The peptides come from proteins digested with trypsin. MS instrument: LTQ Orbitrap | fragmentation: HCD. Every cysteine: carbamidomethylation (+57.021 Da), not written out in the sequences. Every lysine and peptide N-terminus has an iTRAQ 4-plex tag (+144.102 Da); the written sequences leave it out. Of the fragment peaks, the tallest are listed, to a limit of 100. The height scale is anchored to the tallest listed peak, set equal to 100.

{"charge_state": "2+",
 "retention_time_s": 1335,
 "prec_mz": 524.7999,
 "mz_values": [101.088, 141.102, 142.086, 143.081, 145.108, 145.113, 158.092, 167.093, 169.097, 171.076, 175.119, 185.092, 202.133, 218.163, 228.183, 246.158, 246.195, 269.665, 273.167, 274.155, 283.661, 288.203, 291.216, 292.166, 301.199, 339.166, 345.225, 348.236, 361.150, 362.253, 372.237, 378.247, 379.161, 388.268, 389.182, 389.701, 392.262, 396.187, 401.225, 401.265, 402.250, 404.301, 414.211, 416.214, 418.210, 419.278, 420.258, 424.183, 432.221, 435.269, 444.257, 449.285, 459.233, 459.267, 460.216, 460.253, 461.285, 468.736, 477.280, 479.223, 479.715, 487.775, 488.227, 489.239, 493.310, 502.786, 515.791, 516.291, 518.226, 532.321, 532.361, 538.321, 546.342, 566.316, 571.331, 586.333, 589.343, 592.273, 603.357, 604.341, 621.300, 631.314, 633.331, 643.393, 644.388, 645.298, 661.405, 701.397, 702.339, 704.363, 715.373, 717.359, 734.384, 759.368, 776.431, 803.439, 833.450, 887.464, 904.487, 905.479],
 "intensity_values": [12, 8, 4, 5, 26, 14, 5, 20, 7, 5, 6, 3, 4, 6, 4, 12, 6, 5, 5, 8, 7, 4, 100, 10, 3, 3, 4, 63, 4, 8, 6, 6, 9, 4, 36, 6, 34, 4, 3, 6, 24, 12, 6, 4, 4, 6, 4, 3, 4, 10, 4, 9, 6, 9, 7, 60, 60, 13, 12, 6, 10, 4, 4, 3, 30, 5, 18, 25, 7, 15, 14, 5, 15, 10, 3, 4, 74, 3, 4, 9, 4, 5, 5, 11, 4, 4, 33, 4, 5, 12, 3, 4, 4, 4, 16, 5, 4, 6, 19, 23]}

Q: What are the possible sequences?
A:
- TVDGPSGK - near certain

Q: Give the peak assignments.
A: 145.108 = cleaved tag, 218.163 = a1+, 246.158 = b1+, 291.216 = y1+, 345.225 = b2+, 348.236 = y2+, 435.269 = y3+, 460.253 = b3+, 515.791 = precursor-H2O++, 532.321 = y4+, 571.331 = y5-H2O+, 589.343 = y5+, 803.439 = y7+

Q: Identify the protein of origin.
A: Glyceraldehyde-3-phosphate dehydrogenase (GAPDH, P04406), residues 187 to 194.

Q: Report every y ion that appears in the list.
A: y1, y2, y3, y4, y5 and y7.